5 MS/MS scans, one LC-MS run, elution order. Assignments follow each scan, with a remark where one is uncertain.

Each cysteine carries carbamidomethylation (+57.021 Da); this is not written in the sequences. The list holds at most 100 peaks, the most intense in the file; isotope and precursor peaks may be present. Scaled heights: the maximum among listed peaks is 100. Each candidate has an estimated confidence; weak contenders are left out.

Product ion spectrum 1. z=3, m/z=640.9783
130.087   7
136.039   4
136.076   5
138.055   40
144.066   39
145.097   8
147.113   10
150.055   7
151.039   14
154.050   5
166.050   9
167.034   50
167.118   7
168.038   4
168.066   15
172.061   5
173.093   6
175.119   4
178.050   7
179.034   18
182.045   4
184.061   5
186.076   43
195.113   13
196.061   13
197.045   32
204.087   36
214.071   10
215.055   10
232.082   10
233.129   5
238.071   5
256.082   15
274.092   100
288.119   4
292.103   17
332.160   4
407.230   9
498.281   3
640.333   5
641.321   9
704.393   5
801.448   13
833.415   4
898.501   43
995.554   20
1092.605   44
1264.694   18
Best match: TAPPPPGASQTIK plus O-linked sugar of composition HexNAc1Hex1NeuAc1 (+656.228 Da), site not determined, 0.90
Ions assigned: y_1 = 147.113, y_7 = 704.393, y_8 = 801.448, y_9 = 898.501, y_10 = 995.554, y_10^2+ = 498.281, y_11 = 1092.605, b_2 = 173.093, y_1-17 = 130.087, a_2 = 145.097, ox HexNAc fragment = 138.055, ox HexNAc fragment = 144.066, ox HexNAc-2H2O = 168.066, ox HexNAc-H2O = 186.076, ox HexNAc = 204.087, ox NeuAc-H2O = 274.092, ox NeuAc = 292.103, Y0 = 1264.694, internal PP-28 = 167.118, internal PP = 195.113

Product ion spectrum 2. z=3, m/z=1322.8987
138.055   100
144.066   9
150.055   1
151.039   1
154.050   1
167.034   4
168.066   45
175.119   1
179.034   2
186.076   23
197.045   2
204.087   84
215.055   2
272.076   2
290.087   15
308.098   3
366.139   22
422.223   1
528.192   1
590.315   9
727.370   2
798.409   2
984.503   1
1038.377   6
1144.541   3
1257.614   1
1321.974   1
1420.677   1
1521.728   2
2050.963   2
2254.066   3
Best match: SSLNQTYICSVAHPASSTK carrying about 1915 Da of N-glycan of unsettled composition, taking the precursor as the M+1 isotope peak, 0.90
Ions assigned: y_4 = 422.223, y_6 = 590.315, y_7 = 727.370, y_8 = 798.409, y_10 = 984.503, y_11 = 1144.541, y_12 = 1257.614, y_13 = 1420.677, y_14 = 1521.728, ox HexNAc fragment = 138.055, ox HexNAc fragment = 144.066, ox HexNAc-2H2O = 168.066, ox HexNAc-H2O = 186.076, ox HexNAc = 204.087, ox HexHexNAc = 366.139, ox Hex2HexNAc = 528.192, Y0 = 2050.963, Y1 = 2254.066

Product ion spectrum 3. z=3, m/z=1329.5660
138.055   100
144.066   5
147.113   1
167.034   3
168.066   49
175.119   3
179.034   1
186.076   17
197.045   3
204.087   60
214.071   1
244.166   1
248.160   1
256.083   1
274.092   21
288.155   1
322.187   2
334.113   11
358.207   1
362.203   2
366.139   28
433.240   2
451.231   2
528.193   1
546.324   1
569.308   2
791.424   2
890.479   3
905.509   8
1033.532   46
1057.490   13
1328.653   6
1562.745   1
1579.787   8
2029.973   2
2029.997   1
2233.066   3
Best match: VKDFNCTTSSVSSALANTK, glycosylated (about 1956 Da of glycan, composition uncertain), taking the precursor as the M+1 isotope peak, 0.90
Ions assigned: y_1 = 147.113, y_2 = 248.160, y_3 = 362.203, y_4 = 433.240, y_5 = 546.324, y_8 = 791.424, ox HexNAc fragment = 138.055, ox HexNAc fragment = 144.066, ox HexNAc-2H2O = 168.066, ox HexNAc-H2O = 186.076, ox HexNAc = 204.087, ox HexHexNAc = 366.139, ox Hex2HexNAc = 528.193, Y0 = 2029.997, Y1 = 2233.066

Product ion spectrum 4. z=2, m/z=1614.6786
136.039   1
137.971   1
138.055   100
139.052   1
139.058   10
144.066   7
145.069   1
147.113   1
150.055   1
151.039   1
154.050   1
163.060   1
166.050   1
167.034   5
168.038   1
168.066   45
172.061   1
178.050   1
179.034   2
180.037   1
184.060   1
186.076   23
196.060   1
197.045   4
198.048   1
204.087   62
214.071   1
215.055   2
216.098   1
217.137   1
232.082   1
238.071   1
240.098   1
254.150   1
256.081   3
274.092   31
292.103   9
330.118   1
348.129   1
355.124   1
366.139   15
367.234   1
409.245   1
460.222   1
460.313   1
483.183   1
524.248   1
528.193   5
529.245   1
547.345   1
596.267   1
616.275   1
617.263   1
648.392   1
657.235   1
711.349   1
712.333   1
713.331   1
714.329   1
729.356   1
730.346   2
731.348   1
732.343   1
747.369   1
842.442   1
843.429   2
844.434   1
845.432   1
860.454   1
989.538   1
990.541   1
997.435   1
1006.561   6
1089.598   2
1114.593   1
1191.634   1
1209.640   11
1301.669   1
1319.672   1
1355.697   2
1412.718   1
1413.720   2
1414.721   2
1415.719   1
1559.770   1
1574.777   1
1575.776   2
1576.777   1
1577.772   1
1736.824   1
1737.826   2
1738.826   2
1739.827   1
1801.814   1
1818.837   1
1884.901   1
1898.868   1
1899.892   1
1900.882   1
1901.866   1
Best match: none found

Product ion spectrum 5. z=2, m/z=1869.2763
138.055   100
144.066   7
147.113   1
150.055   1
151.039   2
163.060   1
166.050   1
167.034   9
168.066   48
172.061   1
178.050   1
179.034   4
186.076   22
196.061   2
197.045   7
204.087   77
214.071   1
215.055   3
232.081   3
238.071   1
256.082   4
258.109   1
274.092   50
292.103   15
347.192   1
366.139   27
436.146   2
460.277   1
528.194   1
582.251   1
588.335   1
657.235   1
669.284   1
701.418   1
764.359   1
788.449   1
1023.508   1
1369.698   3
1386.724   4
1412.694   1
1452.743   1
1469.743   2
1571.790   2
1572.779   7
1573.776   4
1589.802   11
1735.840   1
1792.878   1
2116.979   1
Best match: QELN(HexNAc4Hex5Fuc1NeuAc2)NSLQLAEK, 0.90
Ions assigned: y_3 = 347.192, y_4 = 460.277, y_5 = 588.335, y_6 = 701.418, y_7 = 788.449, b_6-17 = 669.284, b_9-17 = 1023.508, ox HexNAc fragment = 138.055, ox HexNAc fragment = 144.066, ox HexNAc-2H2O = 168.066, ox HexNAc-H2O = 186.076, ox HexNAc = 204.087, ox NeuAc-H2O = 274.092, ox NeuAc = 292.103, ox HexHexNAc = 366.139, ox Hex2HexNAc = 528.194, ox HexHexNAcNeuAc = 657.235, Y0 = 1386.724, Y1 = 1589.802, Y4 = 2116.979

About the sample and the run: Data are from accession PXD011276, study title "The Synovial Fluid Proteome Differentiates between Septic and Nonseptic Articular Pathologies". Origin (species): Equus caballus. Synovial fluid treated with hyaluronidase, low-abundance proteins enriched with ProteoMiner beads, on-bead trypsin digestion with RapiGest; nano-LC C18 2 h gradient, Q Exactive HF positive DDA top12 HCD; Progenesis QI label-free quantification. The sample: material: synovial fluid; health: osteochondrosis; extract: ProteoMiner low-abundance protein enrichment, on-bead tryptic digest. Digestion of the proteins employed trypsin.